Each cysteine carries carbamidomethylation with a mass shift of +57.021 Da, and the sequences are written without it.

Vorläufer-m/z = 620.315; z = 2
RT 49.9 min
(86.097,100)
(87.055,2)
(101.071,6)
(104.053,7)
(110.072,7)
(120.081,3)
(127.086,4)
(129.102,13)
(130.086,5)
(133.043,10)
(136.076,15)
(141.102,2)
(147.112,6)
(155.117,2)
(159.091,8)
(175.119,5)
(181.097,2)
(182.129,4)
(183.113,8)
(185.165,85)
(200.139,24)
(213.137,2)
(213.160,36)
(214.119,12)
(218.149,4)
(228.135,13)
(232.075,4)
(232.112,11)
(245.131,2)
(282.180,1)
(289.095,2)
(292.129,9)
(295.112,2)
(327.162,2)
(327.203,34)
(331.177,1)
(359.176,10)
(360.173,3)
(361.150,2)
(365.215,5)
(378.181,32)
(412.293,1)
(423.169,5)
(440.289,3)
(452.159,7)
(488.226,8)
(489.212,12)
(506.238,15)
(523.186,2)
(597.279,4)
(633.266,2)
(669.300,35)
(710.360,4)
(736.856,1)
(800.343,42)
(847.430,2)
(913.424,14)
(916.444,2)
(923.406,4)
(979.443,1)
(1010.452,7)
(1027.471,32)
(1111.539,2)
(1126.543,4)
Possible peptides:
- IVNLMYQCAK, 0.99
Backbone bonds with an ion: 9 of 9
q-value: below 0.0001
Precursor neutral mass: 1238.615 Da
Order not fixed by the main ion series: none
Fragment ions: 147.11 is y1 | 218.15 is y2 | 378.18 is y3 | 506.24 is y4 | 669.30 is y5 | 800.34 is y6 | 913.42 is y7 | 1027.47 is y8 | 1126.54 is y9 | 213.16 is b2 | 327.20 is b3 | 440.29 is b4 | 129.10 is y1-H2O | 130.09 is y1-NH3 | 200.14 is y2-H2O | 360.17 is y3-H2O | 361.15 is y3-NH3 | 488.23 is y4-H2O | 489.21 is y4-NH3 | 1010.45 is y8-NH3 | 185.17 is a2 | 412.29 is a4 | 214.12 is internal-VN | 228.14 is internal-NL | 232.08 is internal-CA | 245.13 is internal-LM | 289.10 is internal-QC | 292.13 is internal-YQ | 295.11 is internal-MY | 359.18 is internal-NLM | 423.17 is internal-MYQ | 452.16 is internal-YQC | 86.10 is imm(L/I) | 87.06 is imm(N) | 101.07 is imm(Q) | 104.05 is imm(M) | 133.04 is imm(C(cam)) | 136.08 is imm(Y)

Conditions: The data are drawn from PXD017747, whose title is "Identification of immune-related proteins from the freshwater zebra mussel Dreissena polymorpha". The sample is from Dreissena polymorpha. Proteolysis was carried out with trypsin. Spectra from Q Exactive HF.